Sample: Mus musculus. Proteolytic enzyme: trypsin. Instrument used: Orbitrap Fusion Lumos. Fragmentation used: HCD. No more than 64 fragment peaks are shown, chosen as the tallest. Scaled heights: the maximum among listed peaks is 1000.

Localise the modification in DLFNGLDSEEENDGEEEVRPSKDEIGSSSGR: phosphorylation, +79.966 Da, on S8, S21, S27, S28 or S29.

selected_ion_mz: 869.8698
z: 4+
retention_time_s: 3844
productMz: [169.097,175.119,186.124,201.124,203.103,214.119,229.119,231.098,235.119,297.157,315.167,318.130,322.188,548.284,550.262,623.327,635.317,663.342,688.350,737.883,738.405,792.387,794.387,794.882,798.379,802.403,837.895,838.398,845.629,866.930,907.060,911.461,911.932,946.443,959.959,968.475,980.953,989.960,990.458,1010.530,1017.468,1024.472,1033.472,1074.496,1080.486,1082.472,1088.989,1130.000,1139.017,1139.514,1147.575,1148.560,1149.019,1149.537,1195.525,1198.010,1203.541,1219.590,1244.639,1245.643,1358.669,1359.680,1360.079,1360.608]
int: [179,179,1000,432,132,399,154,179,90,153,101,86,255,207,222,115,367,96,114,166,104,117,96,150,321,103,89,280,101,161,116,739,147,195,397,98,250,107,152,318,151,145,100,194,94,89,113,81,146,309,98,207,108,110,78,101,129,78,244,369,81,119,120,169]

DLFNGLDS[Phospho]EEENDGEEEVRPSKDEIGSSSGR, with S8 as the site. A fit to y14²⁺ at 737.883, y18²⁺ at 959.959 and y20²⁺ at 1074.496 is obtained with S8 and not with S21. y6 at 550.262, y18²⁺ at 959.959 and y20²⁺ at 1074.496 can be explained by S8 but not by S27. Take y6 at 550.262, y18²⁺ at 959.959 and y20²⁺ at 1074.496: this evidence fits S8 and not S28.

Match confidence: 99%
Peaks accounted for:
175.119  y1
201.124  a2
229.119  b2
550.262  y6
663.342  y7
688.350  y13²⁺
737.883  y14²⁺
792.387  y8
802.403  y15²⁺
866.930  y16²⁺
959.959  y18²⁺
1017.468  y19²⁺
1074.496  y20²⁺
1130.000  y21-H2O²⁺
1139.017  y21²⁺
1139.514  y21²⁺ M+1
1203.541  y22²⁺
1219.590  y12
1358.669  y13-NH3
1359.680  y13-NH3 M+1
1360.079  y25-H3PO4²⁺